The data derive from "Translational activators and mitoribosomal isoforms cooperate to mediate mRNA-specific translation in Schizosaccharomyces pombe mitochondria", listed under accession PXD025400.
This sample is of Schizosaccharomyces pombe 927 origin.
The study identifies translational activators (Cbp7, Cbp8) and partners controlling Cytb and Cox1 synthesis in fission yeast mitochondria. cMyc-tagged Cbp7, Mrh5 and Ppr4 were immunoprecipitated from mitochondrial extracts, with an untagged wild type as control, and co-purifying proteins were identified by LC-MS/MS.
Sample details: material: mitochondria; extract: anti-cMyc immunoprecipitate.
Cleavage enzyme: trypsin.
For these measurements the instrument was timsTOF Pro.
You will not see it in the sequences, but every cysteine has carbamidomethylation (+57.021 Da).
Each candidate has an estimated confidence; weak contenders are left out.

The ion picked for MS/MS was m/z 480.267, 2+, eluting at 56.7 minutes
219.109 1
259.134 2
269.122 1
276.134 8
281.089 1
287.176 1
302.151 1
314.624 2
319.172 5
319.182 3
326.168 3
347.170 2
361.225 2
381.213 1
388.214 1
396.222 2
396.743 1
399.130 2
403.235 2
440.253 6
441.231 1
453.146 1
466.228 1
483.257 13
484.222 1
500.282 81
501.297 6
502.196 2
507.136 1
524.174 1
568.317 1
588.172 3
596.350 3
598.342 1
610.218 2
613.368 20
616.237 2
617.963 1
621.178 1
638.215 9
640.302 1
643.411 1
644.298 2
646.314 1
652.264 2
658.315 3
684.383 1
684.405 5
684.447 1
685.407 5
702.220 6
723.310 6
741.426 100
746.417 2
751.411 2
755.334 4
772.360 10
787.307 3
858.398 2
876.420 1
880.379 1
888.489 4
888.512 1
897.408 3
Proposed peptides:
- AFGAIPVER (prob. 0.99)
Modifications: none | Chemical formula: C44H70N12O12 | Theoretical neutral mass: 958.5236 Da | Matched intensity: 65% | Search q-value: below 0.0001 | Protein: Uncharacterized acyltransferase C1718.04 (SPBC1718.04, Q9P7P0) | Residues: 88-96 | Measured neutral mass: 958.519 Da | Order not shown by the fragments: V7-R9
Peak labels:
219.11 → b2
276.13 → b3
326.17 → internal-PVE
347.17 → b4
403.24 → y3
483.26 → y4-17
500.28 → y4
613.37 → y5
684.41 → y6
741.43 → y7
888.49 → y8